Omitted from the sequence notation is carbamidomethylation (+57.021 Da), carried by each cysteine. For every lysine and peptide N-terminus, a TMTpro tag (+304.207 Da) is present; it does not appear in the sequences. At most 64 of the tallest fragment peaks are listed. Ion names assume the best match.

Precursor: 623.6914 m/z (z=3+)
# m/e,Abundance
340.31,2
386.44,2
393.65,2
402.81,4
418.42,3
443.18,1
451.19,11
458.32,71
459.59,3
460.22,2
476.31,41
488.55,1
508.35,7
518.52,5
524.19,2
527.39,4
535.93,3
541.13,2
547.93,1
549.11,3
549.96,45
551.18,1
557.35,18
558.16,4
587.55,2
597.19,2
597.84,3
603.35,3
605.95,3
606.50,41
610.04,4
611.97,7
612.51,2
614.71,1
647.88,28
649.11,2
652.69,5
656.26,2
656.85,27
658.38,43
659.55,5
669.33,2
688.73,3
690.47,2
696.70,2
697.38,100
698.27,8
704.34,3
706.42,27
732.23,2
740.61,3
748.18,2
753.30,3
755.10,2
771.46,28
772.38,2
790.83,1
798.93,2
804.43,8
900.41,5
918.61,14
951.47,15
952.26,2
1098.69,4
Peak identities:
418.42,b1
451.19,y8-NH3^2+ or y8-H2O^2+
458.32,y4
476.31,b6^2+
549.96,b7^2+
557.35,y5
558.16,y5 13C
603.35,b3
606.50,b8^2+
647.88,b9-H2O^2+
656.85,b9^2+
658.38,y6
659.55,y6 13C
690.47,b4
697.38,b10-H2O^2+
706.42,b10^2+
771.46,y7
772.38,y7 13C
804.43,b5
918.61,y8
951.47,b6
1098.69,b7
Sequence: IGQSNFFLTVPVSR
Probability correct: 0.99
Chemical formula: C80[13C]7H138N20[15N]2O23 | Calculated monoisotopic mass: 1868.0481 Da | Mass error: +2.3 ppm | Intensity explained: 82% | Backbone bonds with an ion: 9 of 13 | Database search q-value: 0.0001

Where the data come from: Organism: Mus musculus. Peptides were produced with trypsin as the protease. Tandem mass spectra were obtained on Orbitrap Eclipse by means of CID fragmentation. MS2 resolution: low (0.5 m/z tolerance).